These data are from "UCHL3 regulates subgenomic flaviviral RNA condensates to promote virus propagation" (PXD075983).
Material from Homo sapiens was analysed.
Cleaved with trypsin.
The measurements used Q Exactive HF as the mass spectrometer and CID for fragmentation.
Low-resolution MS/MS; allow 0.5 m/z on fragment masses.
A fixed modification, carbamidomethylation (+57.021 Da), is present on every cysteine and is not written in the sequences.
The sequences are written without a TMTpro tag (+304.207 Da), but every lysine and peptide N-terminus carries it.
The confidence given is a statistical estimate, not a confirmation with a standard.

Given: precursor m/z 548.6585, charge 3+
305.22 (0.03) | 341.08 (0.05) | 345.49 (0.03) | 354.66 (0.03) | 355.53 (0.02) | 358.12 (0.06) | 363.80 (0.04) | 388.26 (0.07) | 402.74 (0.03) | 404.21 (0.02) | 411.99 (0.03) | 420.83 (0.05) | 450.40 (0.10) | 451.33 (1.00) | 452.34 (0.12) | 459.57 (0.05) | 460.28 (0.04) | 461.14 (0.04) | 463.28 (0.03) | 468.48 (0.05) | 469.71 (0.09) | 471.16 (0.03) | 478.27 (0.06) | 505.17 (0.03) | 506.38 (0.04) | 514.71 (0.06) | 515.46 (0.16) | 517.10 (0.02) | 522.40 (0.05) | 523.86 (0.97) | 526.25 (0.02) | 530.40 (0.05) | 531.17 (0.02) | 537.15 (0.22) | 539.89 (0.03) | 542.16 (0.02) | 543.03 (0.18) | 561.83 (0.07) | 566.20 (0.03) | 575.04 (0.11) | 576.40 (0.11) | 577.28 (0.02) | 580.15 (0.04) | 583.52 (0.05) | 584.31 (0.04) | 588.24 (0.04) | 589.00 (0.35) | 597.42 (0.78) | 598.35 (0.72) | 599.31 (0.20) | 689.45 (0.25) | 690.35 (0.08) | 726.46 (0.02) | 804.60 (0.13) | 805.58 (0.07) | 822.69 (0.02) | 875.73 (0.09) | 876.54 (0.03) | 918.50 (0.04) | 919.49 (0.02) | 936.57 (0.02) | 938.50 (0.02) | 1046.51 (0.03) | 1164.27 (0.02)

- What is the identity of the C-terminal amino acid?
  Lysine, symbol K.

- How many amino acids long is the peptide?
  It contains 9 residues.

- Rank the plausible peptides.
  GTLIDNQFK (very high)

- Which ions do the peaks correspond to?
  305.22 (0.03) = unknown | 341.08 (0.05) = unknown | 345.49 (0.03) = unknown | 354.66 (0.03) = unknown | 355.53 (0.02) = unknown | 358.12 (0.06) = unknown | 363.80 (0.04) = unknown | 388.26 (0.07) = unknown | 402.74 (0.03) = b5^2 | 404.21 (0.02) = unknown | 411.99 (0.03) = unknown | 420.83 (0.05) = y4^2 | 450.40 (0.10) = unknown | 451.33 (1.00) = y1 | 452.34 (0.12) = y1+i | 459.57 (0.05) = unknown | 460.28 (0.04) = unknown | 461.14 (0.04) = unknown | 463.28 (0.03) = b2 | 468.48 (0.05) = unknown | 469.71 (0.09) = y5-NH3^2 or y5-H2O^2 | 471.16 (0.03) = unknown | 478.27 (0.06) = y5^2 | 505.17 (0.03) = unknown | 506.38 (0.04) = unknown | 514.71 (0.06) = unknown | 515.46 (0.16) = unknown | 517.10 (0.02) = unknown | 522.40 (0.05) = unknown | 523.86 (0.97) = b7^2 | 526.25 (0.02) = unknown | 530.40 (0.05) = unknown | 531.17 (0.02) = unknown | 537.15 (0.22) = unknown | 539.89 (0.03) = unknown | 542.16 (0.02) = unknown | 543.03 (0.18) = p-H2O^3 | 561.83 (0.07) = unknown | 566.20 (0.03) = unknown | 575.04 (0.11) = unknown | 576.40 (0.11) = b3 | 577.28 (0.02) = b3+i | 580.15 (0.04) = unknown | 583.52 (0.05) = unknown | 584.31 (0.04) = unknown | 588.24 (0.04) = unknown | 589.00 (0.35) = unknown | 597.42 (0.78) = b8^2 | 598.35 (0.72) = unknown | 599.31 (0.20) = unknown | 689.45 (0.25) = b4 | 690.35 (0.08) = b4+i | 726.46 (0.02) = y3 | 804.60 (0.13) = b5 | 805.58 (0.07) = b5+i | 822.69 (0.02) = unknown | 875.73 (0.09) = unknown | 876.54 (0.03) = unknown | 918.50 (0.04) = b6 | 919.49 (0.02) = b6+i | 936.57 (0.02) = unknown | 938.50 (0.02) = unknown | 1046.51 (0.03) = b7 | 1164.27 (0.02) = unknown

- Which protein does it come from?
  STING ER exit protein (STEEP1, Q9H5V9), residues 214 to 222.

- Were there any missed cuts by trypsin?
  The peptide contains none.

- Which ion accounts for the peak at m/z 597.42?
  The peak at m/z 597.42 comes from b8^2, that is, the first 8 residues (GTLIDNQF), charge 2+.

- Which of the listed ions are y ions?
  y1, y3, y4 and y5.